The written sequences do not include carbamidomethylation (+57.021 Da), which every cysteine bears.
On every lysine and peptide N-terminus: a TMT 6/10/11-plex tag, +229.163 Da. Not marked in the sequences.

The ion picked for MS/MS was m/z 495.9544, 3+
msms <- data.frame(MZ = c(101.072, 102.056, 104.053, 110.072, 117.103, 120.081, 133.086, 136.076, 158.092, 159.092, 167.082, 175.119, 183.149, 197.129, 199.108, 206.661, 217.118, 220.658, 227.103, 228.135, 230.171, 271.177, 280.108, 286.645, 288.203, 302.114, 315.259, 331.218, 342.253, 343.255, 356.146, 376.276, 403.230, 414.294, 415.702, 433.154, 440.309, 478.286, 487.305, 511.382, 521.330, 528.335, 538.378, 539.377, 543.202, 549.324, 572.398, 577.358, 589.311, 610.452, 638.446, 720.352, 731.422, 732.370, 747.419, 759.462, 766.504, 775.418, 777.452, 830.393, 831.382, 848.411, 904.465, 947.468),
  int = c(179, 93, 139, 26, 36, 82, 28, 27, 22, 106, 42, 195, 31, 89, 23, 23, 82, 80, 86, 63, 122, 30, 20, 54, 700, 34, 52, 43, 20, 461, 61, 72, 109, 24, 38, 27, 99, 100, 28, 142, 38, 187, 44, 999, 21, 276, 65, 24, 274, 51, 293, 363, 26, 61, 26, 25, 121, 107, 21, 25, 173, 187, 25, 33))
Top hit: LPVVQMWDLR, probability 99%
PTMs: only the fixed ones
Molecular formula: C66[13C]4H113N16[15N]O16S
Precursor mass error: +2.5 ppm
Bond coverage: 9 of 9
From protein: Protein transport protein Sec31A (Sec31a, Q9Z2Q1)
Location: 238-247
Protein's organism: Rattus norvegicus
Residues whose order the peaks leave open: none
Marked peaks: y1 (175.119) | y2 (288.203) | y3 (403.230) | y4 (589.311) | y5 (720.352) | y6 (848.411) | b1 (343.255) | b2 (440.309) | b3 (539.377) | b4 (638.446) | b5 (766.504) | y1-NH3 (158.092) | y2-NH3 (271.177) | y4-NH3++ (286.645) | y6-H2O (830.393) | y6-NH3 (831.382) | y6-H2O++ (415.702) | a1 (315.259) | a3 (511.382) | a4 (610.452) | internal PV (197.129) | internal VQ (228.135) | internal WD (302.114) | internal MWD (433.154) | Q immonium (101.072) | M immonium (104.053) | W immonium (159.092) | whole tag (230.171)

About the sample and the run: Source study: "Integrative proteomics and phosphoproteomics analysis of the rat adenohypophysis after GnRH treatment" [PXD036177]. organism=Rattus norvegicus. Digestion protease: trypsin. The spectra come from Q Exactive HF, and fragmentation was by HCD.